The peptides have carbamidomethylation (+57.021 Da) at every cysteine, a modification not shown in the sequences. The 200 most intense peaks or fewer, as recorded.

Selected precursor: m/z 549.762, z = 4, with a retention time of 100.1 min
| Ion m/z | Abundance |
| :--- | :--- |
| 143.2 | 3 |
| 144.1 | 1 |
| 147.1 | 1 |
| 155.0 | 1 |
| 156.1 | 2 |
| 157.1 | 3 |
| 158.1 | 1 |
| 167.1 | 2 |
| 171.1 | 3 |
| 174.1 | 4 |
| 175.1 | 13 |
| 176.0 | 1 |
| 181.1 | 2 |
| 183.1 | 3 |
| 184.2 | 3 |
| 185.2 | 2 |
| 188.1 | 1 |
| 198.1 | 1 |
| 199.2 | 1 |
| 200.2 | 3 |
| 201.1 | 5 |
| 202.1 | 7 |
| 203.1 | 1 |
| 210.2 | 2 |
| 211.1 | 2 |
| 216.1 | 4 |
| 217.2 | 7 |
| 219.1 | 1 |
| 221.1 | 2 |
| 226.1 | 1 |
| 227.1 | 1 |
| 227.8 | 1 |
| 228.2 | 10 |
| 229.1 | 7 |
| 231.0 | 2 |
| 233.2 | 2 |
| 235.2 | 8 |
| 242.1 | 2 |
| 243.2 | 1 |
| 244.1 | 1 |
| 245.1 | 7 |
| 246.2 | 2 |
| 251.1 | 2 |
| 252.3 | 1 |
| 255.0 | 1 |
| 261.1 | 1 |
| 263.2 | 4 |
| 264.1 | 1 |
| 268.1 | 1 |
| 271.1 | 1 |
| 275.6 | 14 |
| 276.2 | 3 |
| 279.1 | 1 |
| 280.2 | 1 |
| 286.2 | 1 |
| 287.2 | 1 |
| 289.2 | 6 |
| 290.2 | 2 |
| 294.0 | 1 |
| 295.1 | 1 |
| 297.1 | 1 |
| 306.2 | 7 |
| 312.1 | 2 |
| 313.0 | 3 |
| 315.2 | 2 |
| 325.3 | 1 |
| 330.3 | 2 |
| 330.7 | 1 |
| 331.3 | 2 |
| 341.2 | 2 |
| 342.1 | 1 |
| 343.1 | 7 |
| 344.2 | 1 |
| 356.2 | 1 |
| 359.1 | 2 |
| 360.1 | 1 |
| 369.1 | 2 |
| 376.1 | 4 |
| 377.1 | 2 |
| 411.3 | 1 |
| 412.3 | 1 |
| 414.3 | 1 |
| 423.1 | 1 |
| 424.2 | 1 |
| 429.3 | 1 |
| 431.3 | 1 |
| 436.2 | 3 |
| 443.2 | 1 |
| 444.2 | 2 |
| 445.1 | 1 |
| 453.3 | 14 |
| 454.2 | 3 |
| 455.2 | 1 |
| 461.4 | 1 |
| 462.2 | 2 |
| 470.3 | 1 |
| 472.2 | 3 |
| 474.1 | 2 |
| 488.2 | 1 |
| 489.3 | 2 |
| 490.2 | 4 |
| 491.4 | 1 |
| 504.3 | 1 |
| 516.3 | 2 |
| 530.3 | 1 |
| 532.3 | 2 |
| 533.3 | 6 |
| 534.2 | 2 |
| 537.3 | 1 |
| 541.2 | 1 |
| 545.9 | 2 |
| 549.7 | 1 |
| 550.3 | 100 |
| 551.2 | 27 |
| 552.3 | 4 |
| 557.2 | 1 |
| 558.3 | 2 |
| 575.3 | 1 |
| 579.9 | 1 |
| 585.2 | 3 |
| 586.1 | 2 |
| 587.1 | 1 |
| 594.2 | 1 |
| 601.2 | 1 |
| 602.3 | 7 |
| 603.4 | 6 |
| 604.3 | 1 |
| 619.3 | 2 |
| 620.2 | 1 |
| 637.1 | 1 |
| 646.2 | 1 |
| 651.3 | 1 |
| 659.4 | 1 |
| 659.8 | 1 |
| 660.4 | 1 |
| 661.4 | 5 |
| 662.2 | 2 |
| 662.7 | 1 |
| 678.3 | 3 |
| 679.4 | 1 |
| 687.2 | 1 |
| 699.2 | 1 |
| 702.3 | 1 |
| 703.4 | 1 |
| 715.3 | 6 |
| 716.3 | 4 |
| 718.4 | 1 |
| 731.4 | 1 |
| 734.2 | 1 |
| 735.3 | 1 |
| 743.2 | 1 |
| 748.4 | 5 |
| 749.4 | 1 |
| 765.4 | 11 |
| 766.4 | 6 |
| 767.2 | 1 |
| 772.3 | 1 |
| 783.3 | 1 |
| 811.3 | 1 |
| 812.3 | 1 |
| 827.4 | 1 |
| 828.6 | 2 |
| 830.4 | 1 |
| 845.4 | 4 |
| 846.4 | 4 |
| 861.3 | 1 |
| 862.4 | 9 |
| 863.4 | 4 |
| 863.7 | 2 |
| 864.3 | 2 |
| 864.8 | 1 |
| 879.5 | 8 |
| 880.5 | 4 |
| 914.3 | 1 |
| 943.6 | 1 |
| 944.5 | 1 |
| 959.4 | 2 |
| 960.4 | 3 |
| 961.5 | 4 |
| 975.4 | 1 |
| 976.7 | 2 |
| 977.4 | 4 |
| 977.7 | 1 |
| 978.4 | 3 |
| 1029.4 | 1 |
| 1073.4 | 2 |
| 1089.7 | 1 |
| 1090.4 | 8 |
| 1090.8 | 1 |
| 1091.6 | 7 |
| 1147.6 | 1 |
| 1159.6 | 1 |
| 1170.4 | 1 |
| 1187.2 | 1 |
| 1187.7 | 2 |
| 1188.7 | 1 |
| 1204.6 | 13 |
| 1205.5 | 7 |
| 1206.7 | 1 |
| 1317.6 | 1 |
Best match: GGLDFLKDDENINSQPFMR (near certain, 99%)
Modifications: none | Elemental formula: C95H146N26O32S | Source protein: Ribulose bisphosphate carboxylase large chain (rbcL, Q9GFX2) | Protein positions: 170-188 | Measured neutral mass: 2195.019 Da
Assigned peaks: 175.1 is y1 | 306.2 is y2 | 453.3 is y3 | 275.6 is y4++ | 678.3 is y5 | 765.4 is y6 | 879.5 is y7 | 228.2 is b3 | 343.1 is b4 | 490.2 is b5 | 731.4 is b7 | 961.5 is b9 | 1090.4 is b10 | 1204.6 is b11 | 1317.6 is b12 | 659.4 is b12++ | 436.2 is y3-NH3 | 660.4 is y5-H2O | 210.2 is b3-H2O | 200.2 is a3 | 315.2 is a4 | 454.2 is y3 13C | 679.4 is y5 13C | 766.4 is y6 13C | 880.5 is y7 13C | 1205.5 is b11 13C

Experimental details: The sample was prepared from Prymnesium parvum. Protease for the digest: trypsin. Fragment spectra were generated by HCD and measured on Orbitrap Fusion. The fragment scans are low resolution (about ±0.5 m/z).